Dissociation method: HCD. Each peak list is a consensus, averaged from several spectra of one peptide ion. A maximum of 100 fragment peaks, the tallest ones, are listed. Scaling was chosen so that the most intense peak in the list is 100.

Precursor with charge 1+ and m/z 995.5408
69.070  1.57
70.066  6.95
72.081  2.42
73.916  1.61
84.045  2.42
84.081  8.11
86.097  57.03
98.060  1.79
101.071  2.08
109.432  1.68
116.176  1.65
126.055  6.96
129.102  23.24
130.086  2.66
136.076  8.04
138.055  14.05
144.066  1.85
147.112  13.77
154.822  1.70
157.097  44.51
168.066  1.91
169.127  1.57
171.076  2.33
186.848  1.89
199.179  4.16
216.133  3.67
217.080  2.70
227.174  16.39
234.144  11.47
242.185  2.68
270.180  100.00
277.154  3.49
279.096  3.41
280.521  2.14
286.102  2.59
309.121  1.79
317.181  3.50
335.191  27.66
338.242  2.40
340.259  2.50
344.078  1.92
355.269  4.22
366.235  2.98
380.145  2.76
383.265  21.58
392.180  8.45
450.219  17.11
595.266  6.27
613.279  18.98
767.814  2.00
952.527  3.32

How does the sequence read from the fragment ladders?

The neutral mass calculated from the precursor m/z 995.5408 and charge 1+ is 994.534 Da.

From a start of water plus a proton (19.018), the y ions read from the C-terminal end:
y1 147.112: +128.094 = K
y2 234.144: +87.032 = S
y3 335.191: +101.047 = T
y4 450.219: +115.028 = D
y5 613.279: +163.060 = Y
MH+ - last y ion: 382.26 = a stretch of undetermined residues

b series, N-terminal end first, starting from the mass of a proton (1.007):
b 157.097: +156.090 = a gap, perhaps R, or G + V
b 270.180: +113.083 = L/I
b 383.265: +113.085 = L/I

The steps fix {156.090}LLYDTSK, where a mass stands for residues that they leave open. Leu and Ile weigh the same, so both are written L.

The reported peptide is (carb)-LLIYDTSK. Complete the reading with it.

(carb)-L accounts for the 156.090 gap (calc. 156.090).
Calculated mass 994.534 Da; observed 994.534 Da.

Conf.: confident, 99%
Matched peaks:
84.081	Imm-K-NH3
86.097	Imm-L/I
129.102	a(1)
136.076	Imm-Y
147.112	y(1)
157.097	b(1)
199.179	int. LI-CO
216.133	y(2)-H2O
217.080	int. DT
227.174	int. LI
234.144	y(2)
242.185	a(2)
270.180	b(2)
277.154	int. IY
279.096	int. YD
317.181	y(3)-H2O
335.191	y(3)
355.269	a(3)
380.145	int. YDT
383.265	b(3)
392.180	int. IYD
450.219	y(4)
595.266	y(5)-H2O
613.279	y(5)